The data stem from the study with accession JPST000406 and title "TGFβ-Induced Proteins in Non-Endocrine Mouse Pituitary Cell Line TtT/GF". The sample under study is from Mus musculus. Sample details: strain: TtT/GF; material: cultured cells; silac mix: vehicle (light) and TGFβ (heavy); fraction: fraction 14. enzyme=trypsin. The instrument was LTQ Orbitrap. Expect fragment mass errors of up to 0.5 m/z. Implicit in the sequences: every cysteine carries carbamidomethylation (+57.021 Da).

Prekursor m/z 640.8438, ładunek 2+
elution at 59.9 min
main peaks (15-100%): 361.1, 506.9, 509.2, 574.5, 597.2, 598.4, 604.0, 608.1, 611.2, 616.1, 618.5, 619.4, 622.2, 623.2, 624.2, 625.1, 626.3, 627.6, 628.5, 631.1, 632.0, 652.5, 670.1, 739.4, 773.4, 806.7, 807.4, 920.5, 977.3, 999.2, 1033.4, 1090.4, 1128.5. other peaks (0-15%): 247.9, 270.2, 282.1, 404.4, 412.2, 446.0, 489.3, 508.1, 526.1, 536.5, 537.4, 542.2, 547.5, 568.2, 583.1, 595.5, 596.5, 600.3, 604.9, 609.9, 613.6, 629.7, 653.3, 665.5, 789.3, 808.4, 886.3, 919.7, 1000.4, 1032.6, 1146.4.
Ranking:
* SCLLHQFIEK(+6.02) (prob. 99%)
Calculated mass: 1279.6690 Da
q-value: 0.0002
Source protein: Ras-related protein Rab-4A (Rab4a, P56371)
Position in protein: 27-36
Protein's organism: Mus musculus
Measured neutral mass: 1279.673 Da
Residues the ladder does not order: none
Fragment matches: 247.9 [b2]; 282.1 [y2]; 361.1 [b3]; 404.4 [y6++]; 542.2 [y4]; 597.2 [y9++]; 611.2 [b5]; 632.0 [p-H2O++]; 807.4 [y6]; 808.4 [y6 M+1]; 886.3 [b7]; 920.5 [y7]; 1128.5 [b9]